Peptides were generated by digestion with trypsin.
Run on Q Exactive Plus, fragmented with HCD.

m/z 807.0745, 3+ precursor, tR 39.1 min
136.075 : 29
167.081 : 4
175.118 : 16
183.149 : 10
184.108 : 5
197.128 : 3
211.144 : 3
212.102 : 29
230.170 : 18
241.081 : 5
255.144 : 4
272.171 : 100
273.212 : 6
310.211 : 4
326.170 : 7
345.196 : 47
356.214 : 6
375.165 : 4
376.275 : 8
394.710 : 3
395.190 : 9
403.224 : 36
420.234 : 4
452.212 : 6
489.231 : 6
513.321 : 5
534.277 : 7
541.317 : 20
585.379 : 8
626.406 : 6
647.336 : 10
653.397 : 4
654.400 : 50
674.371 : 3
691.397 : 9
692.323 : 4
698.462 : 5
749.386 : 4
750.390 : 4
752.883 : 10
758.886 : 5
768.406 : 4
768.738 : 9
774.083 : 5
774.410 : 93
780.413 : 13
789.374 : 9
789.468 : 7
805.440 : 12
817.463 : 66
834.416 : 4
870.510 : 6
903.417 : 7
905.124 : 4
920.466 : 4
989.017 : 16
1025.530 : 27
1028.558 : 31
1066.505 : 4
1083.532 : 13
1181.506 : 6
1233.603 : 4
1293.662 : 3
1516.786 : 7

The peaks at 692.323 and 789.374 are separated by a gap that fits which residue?
The gap equals 97.051 and corresponds to proline (P), which has a residue mass of 97.053.

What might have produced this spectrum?
(tmt)-DPVLYPNPIYDNPPRS(ph)PR
Estimated probability: 99%

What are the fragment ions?
mz,ion
175.118,y1
272.171,y2
692.323,y5
789.374,y6
395.190,y6++
903.417,y7
452.212,y7++
1181.506,y9
345.196,b1
541.317,b3
654.400,b4
817.463,b5
1028.558,b7
1516.786,b11
255.144,y2-NH3
691.397,y6-H3PO4
805.440,y7-H3PO4
403.224,y7-H3PO4++
920.466,y8-H3PO4
1083.532,y9-H3PO4
1293.662,y11-H3PO4
647.336,y11-H3PO4++
752.883,y13-H3PO4++
834.416,y14-H3PO4++
989.017,y17-H3PO4++
1025.530,b16-H3PO4++
513.321,a3
626.406,a4
789.468,a5
774.410,precursor-H3PO4+++
183.149,int(PI-CO)
184.108,int(PN-CO)
197.128,int(PV)
211.144,int(PI)
212.102,int(PN)
310.211,int(PVL)
375.165,int(YPN)
489.231,int(PIYD)
136.075,Y immonium
230.170,cleaved tag